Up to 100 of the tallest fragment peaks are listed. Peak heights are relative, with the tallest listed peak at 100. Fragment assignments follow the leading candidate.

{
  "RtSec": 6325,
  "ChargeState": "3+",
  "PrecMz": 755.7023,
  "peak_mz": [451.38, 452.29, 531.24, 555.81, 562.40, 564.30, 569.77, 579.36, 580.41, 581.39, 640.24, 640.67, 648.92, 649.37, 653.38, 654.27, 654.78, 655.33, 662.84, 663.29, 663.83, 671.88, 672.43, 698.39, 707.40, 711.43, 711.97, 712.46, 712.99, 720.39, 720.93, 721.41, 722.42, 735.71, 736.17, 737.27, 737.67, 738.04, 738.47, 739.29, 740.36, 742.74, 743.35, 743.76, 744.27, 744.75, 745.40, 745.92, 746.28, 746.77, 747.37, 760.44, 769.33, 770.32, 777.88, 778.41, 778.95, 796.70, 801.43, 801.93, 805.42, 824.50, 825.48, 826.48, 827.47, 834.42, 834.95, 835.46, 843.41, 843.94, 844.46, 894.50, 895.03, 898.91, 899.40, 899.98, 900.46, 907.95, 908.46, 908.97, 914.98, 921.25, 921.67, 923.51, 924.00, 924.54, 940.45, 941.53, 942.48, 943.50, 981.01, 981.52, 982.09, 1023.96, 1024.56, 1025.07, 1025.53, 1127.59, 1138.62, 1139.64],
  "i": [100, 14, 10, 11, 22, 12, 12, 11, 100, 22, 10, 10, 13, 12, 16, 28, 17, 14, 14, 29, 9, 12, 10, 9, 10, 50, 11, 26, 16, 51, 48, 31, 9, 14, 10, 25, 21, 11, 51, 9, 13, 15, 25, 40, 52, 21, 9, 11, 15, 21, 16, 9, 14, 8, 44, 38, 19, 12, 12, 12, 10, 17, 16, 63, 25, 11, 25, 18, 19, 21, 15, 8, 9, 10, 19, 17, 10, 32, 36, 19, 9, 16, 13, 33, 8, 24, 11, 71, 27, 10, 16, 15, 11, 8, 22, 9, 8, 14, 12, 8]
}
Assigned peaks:
ion	m/z
y1	451.38
y2	580.41
y3	711.43
y4	826.48
y5	941.53
y6	1127.59
y8++	671.88
b8	923.51
b9	1024.56
b10	1138.62
b12++	720.39
b13++	777.88
b14++	843.41
b15++	907.95
y2-H2O	562.40
b11++ or y8-H2O++	662.84
y1 iso1	452.29
y2 iso1	581.39
y4 iso1	827.47
y5 iso1	942.48
b10 iso1	1139.64
Candidate: YPIEHGIITNWDDMEK[+304.2054] [0.99]
Elemental formula: C95[13C]7H153N24[15N]O31S
Mass error: -10.6 ppm
Backbone bonds with an ion: 8 of 15
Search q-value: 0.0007

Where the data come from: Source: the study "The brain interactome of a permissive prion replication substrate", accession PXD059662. The analysed material came from Mus musculus. Sample details: material: brain; treatment: in vivo formaldehyde crosslinking (transcardiac perfusion); extract: anti-PrP immunoprecipitation eluate (HuM-D18 Fab), tryptic peptides. Digestion protease: trypsin. Instrument: Orbitrap Fusion, CID. Fragment masses are of low resolution, good to about 0.5 m/z.